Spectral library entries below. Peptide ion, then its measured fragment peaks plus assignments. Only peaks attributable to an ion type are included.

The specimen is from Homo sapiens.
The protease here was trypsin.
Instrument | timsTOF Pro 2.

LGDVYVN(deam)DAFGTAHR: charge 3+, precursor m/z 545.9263
286.138 ... 5% b3,
484.258 ... 5% y4,
495.224 ... 10% y9^2,
541.281 ... 37% y5,
626.285 ... 6% y11^2,
688.347 ... 36% y6,
759.393 ... 18% y7,
874.412 ... 44% y8,
877.398 ... 6% b8,
971.428 ... 15% y9-H2O,
989.439 ... 100% y9,
1088.512 ... 38% y10,
1251.579 ... 9% y11
How sure: very strong, 99%